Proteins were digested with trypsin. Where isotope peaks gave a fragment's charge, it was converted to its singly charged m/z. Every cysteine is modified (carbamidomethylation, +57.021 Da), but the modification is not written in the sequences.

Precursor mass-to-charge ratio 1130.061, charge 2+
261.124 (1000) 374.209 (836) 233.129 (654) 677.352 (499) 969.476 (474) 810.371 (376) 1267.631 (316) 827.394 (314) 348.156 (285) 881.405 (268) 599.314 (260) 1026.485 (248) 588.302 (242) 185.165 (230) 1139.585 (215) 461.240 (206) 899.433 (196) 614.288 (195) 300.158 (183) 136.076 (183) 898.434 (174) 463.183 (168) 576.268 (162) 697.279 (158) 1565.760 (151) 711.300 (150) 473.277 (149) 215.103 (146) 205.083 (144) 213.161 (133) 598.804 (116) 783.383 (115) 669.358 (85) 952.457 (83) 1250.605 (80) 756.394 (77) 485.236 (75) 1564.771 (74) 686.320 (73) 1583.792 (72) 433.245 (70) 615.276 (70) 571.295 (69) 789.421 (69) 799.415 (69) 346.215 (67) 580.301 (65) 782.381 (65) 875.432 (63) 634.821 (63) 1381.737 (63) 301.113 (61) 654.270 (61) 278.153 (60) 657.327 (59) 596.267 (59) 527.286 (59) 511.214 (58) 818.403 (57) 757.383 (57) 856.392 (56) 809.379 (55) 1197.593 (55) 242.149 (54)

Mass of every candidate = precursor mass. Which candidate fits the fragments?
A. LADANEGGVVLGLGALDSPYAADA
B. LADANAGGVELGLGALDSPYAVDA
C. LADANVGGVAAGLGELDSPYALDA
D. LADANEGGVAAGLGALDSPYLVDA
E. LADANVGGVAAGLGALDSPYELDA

Answer: D

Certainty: confident
Fragment annotation: 136.076: immonium Y; 205.083: y2; 242.149: VAA internal; 300.158: b3; 348.156: SPY internal; 374.209: PYL internal; 461.240: SPYL internal; 463.183: DSPY internal; 473.277: PYLV internal; 485.236: b5; 580.301: y5; 588.302: PYLVD internal; 596.267: b6-18; 614.288: b6; 654.270: b7-17; 677.352: y6; 711.300: b8-17; 809.379: b9-18; 810.371: b9-17; 827.394: b9; 881.405: b10-17; 898.434: b10; 899.433: b10 isotope; 952.457: b11-17; 969.476: b11; 1026.485: b12; 1139.585: b13; 1250.605: b15-17; 1267.631: b15; 1564.771: b18-18; 1565.760: b18-17